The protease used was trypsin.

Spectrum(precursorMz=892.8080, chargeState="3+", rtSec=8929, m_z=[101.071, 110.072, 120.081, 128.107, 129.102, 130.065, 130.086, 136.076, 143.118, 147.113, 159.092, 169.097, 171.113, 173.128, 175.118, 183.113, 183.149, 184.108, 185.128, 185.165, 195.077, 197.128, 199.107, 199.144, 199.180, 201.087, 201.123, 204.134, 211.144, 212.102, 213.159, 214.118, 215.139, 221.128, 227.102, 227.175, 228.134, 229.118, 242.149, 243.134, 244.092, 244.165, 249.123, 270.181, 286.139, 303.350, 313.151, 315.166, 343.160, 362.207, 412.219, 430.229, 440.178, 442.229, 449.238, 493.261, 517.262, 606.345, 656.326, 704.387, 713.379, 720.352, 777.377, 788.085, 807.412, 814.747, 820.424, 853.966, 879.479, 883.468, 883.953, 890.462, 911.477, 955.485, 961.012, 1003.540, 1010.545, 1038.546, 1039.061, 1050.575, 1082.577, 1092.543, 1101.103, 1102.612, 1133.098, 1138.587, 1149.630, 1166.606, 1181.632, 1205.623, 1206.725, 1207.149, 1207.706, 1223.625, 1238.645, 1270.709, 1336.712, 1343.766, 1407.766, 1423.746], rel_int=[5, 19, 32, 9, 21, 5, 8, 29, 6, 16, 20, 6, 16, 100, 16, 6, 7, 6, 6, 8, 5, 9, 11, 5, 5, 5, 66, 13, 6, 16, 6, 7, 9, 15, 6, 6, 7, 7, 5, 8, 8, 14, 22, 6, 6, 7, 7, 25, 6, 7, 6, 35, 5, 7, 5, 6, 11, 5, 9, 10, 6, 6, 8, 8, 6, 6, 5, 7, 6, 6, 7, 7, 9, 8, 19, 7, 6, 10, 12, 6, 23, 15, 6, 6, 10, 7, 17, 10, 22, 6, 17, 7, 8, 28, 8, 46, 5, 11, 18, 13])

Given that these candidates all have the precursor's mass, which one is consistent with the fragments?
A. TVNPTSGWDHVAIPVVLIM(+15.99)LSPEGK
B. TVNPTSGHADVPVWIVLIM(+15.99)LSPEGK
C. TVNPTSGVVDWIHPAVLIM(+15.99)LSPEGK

C, namely TVNPTSGVVDWIHPAVLIM(+15.99)LSPEGK. How many b and y ions match? 17 for A, 17 for B and 23 for C.

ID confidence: almost certain, 99%
Marked peaks: 173.128 -> a2, 201.123 -> b2, 1270.709 -> y12, 430.229 -> y4, 315.166 -> b3, 1082.577 -> y20 2+, 1181.632 -> y22 2+, 129.102 -> y1-H2O, 159.092 -> imm. W, 961.012 -> y17 2+, 110.072 -> imm. H, 1407.766 -> y13, 1149.630 -> y22-CH4SO 2+, 171.113 -> AV internal, 212.102 -> NP internal, 147.113 -> y1, 204.134 -> y2, 1039.061 -> y19 2+, 199.107 -> PT internal, 517.262 -> y5, 1343.766 -> y13-CH4SO, 704.387 -> y13 2+, 1133.098 -> y21 2+, 911.477 -> y16 2+, 130.086 -> y1-NH3, 185.165 -> VL-CO internal, 788.085 -> y22 3+, 777.377 -> y7, 1238.645 -> y23 2+, 890.462 -> y8, 853.966 -> y15 2+, 313.151 -> NPT internal, 442.229 -> PTSGV internal, 1003.540 -> y9, 214.118 -> VN internal, 1050.575 -> y20-CH4SO 2+, 1102.612 -> y10, 143.118 -> AV-CO internal, 1010.545 -> y18 2+, 184.108 -> NP-CO internal, 1101.103 -> y21-CH4SO 2+, 227.102 -> PE internal, 213.159 -> VL internal, 183.113 -> b2-H2O, 713.379 -> y7-CH4SO, 343.160 -> PTSG internal, 412.219 -> b4, 286.139 -> PTS internal, 879.479 -> y16-CH4SO 2+, 227.175 -> LI internal, 169.097 -> PA internal, 199.144 -> VV internal, 199.180 -> LI-CO internal